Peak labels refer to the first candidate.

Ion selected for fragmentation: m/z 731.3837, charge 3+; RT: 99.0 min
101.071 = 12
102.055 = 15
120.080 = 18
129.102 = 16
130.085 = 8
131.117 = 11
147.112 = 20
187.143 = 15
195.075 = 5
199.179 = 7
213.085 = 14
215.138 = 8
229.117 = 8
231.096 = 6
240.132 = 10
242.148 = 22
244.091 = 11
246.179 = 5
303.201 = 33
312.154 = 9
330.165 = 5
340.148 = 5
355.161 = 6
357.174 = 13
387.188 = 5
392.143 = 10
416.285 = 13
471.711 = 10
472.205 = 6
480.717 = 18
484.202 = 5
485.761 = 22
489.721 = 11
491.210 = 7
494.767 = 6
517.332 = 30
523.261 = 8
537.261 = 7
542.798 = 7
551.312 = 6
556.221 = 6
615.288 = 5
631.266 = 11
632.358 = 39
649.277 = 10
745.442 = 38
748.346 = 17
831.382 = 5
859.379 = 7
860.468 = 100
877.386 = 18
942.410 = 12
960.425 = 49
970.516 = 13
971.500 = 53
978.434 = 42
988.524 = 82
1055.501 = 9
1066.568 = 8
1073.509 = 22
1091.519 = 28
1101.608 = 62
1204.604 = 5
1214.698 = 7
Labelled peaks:
- y1 +K, 147.11
- y2 +V, 246.18
- y3 +G, 303.20
- y4 +L, 416.29
- y5 +T, 517.33
- y6 +D, 632.36
- y7 +L, 745.44
- y8 +D, 860.47
- y9 +Q, 988.52
- y9^2+, 494.77
- y10 +L, 1101.61
- y10^2+, 551.31
- y11 +I, 1214.70
- b5, 649.28
- b6 +V, 748.35
- b7 +E, 877.39
- b8 +T, 978.43
- b8^2+, 489.72
- b9 +I, 1091.52
- b10 +L, 1204.60
- y1-18, 129.10
- y1-17, 130.09
- y9-18, 970.52
- y9-17, 971.50
- y9-18^2+, 485.76
- y10-17^2+, 542.80
- b2-18, 240.13
- b3-18, 355.16
- b4-18, 484.20
- b5-18, 631.27
- b7-18, 859.38
- b8-18, 960.43
- b8-18^2+, 480.72
- b9-18, 1073.51
- b9-18^2+, 537.26
- a1, 102.06
- int. TI-28, 187.14
- int. ET-18, 213.09
- int. TI, 215.14
- int. VE, 229.12
- int. ET, 231.10
- int. LQ, 242.15
- int. QD, 244.09
- int. VET-18, 312.15
- int. VET, 330.17
- int. LQD, 357.17
- int. DTLG, 387.19
- int. DEF, 392.14
- int. DEFV, 491.21
- Imm-Q, 101.07
- Imm-F, 120.08
Candidate: EKDEFVETILQDLDTLGVK (99%)
Chemical formula: C97H158N22O35
Theoretical neutral mass: 2191.1260 Da
Error: +1.5 ppm
Share of listed intensity explained: 91%
From protein: glutamate--tRNA ligase (AXG93_3217s1490, A0A176VXX8)
Species: Marchantia polymorpha
Order not fixed by the main ion series: E1-F5

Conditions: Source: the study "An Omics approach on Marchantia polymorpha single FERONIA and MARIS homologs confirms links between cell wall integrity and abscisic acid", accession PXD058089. The sample material stems from Marchantia polymorpha. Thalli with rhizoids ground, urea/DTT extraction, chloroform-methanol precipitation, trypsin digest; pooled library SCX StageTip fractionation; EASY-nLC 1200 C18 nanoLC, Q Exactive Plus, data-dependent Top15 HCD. Sample conditions: run type: fraction series; material: thallus with rhizoids; pooled conditions: Tak-1, Tak-2, Mpfer-1, Mpmri-1; extract: strong cation exchange fractionation; fraction: SCX fraction 8. Proteolytic enzyme: trypsin. Measured on Q Exactive Plus (HCD).